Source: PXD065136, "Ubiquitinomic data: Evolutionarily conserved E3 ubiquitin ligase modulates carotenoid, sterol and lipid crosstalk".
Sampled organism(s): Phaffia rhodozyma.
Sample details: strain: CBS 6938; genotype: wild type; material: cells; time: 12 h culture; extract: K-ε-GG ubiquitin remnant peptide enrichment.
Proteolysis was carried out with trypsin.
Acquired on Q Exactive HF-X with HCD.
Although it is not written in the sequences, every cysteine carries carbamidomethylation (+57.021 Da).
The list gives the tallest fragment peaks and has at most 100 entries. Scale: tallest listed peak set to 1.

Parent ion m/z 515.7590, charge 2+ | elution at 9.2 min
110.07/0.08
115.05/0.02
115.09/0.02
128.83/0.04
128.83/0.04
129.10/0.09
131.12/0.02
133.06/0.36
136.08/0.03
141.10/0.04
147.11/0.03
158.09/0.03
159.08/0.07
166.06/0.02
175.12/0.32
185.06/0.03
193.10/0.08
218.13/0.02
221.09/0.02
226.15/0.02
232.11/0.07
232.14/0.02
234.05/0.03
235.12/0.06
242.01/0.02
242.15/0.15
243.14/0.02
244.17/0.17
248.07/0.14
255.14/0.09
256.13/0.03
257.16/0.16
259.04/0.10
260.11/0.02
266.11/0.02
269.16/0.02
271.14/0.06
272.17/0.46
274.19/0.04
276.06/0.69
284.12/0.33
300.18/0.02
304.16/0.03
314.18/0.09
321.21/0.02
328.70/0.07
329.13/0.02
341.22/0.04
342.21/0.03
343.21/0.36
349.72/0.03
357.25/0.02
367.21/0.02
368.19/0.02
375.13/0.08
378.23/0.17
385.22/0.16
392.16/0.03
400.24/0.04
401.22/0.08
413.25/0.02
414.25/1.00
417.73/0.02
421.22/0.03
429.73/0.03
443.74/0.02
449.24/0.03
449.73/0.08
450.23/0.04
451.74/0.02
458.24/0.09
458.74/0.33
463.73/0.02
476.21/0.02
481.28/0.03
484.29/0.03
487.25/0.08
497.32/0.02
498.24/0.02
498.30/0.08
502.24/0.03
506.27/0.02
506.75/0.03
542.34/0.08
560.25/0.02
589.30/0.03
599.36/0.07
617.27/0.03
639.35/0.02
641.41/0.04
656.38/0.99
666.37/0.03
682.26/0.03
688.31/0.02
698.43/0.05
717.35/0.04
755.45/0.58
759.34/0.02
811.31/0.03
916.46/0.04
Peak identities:
y1+ +R 175.12
y2+ +P 272.17
y3+ +A 343.21
y4+ +A 414.25
y5+ +K[GG] 656.38
y5++ 328.70
y6+ +V 755.45
y6++ 378.23
y7++ +C 458.24
b2+ +DC 276.06
b3+ +V 375.13
b4+ +K[GG] 617.27
b5+ +A 688.31
b6+ +A 759.34
y1-NH3+ 158.09
y2-NH3+ 255.14
y5-NH3+ 639.35
y7-NH3++ 449.73
a2+ 248.07
precursor-H2O++ 506.75
int(CV-CO) 232.11
int(CV) 260.11
int(K[GG]A) 314.18
int(VK[GG]) 342.21
int(K[GG]AA) 385.22
int(VK[GG]A) 413.25
int(VK[GG]AA) 484.29
int(CVK[GG]) 502.24
Possible identities: {"DCVK[GG]AAPR": "99%"}
PTMs: a diglycine remnant of ubiquitin on K4; Molecular formula: C41H71N15O14S; Calculated monoisotopic mass: 1029.5026 Da; Share of listed intensity explained: 60%; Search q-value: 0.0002; Neutral mass: 1029.503 Da; Order not fixed by the main ion series: none